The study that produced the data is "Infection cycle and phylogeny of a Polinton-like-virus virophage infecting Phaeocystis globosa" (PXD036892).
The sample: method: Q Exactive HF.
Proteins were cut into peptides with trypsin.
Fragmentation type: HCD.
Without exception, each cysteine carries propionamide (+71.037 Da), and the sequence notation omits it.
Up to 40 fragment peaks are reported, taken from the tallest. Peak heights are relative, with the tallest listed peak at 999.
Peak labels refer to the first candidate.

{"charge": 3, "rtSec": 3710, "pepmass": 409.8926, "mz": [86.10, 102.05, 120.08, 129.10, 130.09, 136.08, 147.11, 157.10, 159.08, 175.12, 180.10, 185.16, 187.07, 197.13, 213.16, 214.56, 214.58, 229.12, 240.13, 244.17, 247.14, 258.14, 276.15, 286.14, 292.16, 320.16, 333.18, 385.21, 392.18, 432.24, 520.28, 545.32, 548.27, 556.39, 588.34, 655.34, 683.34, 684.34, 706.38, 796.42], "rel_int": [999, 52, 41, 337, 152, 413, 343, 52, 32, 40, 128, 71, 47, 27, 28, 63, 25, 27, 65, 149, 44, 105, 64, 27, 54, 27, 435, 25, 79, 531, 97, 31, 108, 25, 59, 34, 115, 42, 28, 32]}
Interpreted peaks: 147.11 -> y1 +K; 276.15 -> y2 +E; 333.18 -> y3 +G; 432.24 -> y4 +V; 545.32 -> y5 +I; 292.16 -> b2 +YK; 520.28 -> b4 +LN(+0.98); 683.34 -> b5 +Y; 796.42 -> b6 +I; 129.10 -> y1-18; 130.09 -> y1-17; 258.14 -> y2-18; 655.34 -> a5; 157.10 -> int VG; 159.08 -> int GE-28; 185.16 -> int IV-28; 187.07 -> int GE; 213.16 -> int IV; 229.12 -> int LN(+0.98); 286.14 -> int VGE; 392.18 -> int LN(+0.98)Y; 86.10 -> imm(L/I); 102.05 -> imm(E); 136.08 -> imm(Y)
Likeliest peptide: YKLN(+0.98)YIVGEK [98%]
PTMs: deamidation on N4
Matched intensity: 82%
Cleavages seen: 7 of 9
Order not fixed by the main ion series: Y1-K2, L3-N4